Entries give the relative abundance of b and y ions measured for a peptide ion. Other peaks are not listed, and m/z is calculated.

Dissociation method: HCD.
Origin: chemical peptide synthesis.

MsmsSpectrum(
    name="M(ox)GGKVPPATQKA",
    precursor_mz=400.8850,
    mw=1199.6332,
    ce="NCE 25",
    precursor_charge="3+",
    peaks={712.399: (31, "y7"), 615.346: (100, "y6"), 586.302: (8, "b6"), 527.306: (15, "y11²⁺"), 518.293: (45, "y5"), 489.249: (44, "b5"), 447.256: (42, "y4"), 390.181: (17, "b4"), 377.699: (12, "b8²⁺"), 356.703: (70, "y7²⁺"), 342.181: (14, "b7²⁺"), 308.177: (11, "y6²⁺"), 293.655: (62, "b6²⁺"), 224.132: (8, "y4²⁺"), 218.150: (16, "y2"), 205.064: (6, "b2")}
)

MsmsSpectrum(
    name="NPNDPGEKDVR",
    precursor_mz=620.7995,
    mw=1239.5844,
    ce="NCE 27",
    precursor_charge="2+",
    peaks={1066.480: (2, "b10"), 1029.496: (8, "y9"), 967.412: (40, "b9"), 915.453: (13, "y8"), 852.385: (1, "b8"), 800.426: (75, "y7"), 724.290: (2, "b7"), 703.373: (3, "y6"), 563.778: (55, "y10²⁺"), 538.226: (1, "b5"), 517.309: (4, "y4"), 515.252: (18, "y9²⁺"), 458.230: (2, "y8²⁺"), 441.173: (41, "b4"), 400.717: (18, "y7²⁺"), 389.214: (3, "y3"), 326.146: (2, "b3"), 274.187: (100, "y2"), 212.103: (11, "b2"), 175.119: (5, "y1")}
)

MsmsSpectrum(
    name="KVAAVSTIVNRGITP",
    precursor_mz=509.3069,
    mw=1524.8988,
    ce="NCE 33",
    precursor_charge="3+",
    peaks={1196.711: (1, "b12"), 1156.668: (1, "y11"), 1139.690: (3, "b11"), 983.588: (1, "b10"), 970.568: (2, "y9"), 869.520: (5, "y8"), 770.477: (6, "b8"), 756.436: (26, "y7"), 705.925: (8, "b14²⁺"), 657.393: (25, "b7"), 655.401: (14, "b13²⁺"), 614.356: (1, "y12²⁺"), 598.859: (14, "b12²⁺"), 570.348: (2, "b11²⁺"), 556.345: (4, "b6"), 543.325: (2, "y5"), 469.313: (11, "b5"), 370.245: (7, "b4"), 299.208: (3, "b3"), 272.166: (1, "y5²⁺"), 228.171: (4, "b2"), 217.118: (29, "y2"), 116.071: (100, "y1")}
)